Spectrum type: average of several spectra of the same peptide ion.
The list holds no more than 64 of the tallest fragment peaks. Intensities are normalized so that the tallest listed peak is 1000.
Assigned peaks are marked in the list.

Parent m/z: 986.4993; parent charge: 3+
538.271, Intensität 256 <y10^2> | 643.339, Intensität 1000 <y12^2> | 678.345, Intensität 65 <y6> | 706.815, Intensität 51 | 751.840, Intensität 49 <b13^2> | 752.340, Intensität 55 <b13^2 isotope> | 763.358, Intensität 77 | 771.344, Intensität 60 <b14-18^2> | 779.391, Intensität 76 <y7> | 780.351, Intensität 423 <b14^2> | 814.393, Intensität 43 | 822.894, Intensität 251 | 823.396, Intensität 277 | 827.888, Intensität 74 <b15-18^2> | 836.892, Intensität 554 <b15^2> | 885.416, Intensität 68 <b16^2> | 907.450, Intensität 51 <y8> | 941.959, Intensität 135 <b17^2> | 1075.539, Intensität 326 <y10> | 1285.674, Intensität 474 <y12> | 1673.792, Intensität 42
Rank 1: FPHFPAIDDLFSDGIPLPAQTGFDAIR
Conf.: 0.90
Elemental formula: C139H201N33O39 | Monoisotopic mass: 2956.4759 Da | Backbone bonds with an ion: 8 of 26 | Order taken from the database: F1-D13, P18-A19, G22-R27

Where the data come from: Origin (species): Zea mays. Note that fragmentation was by CID.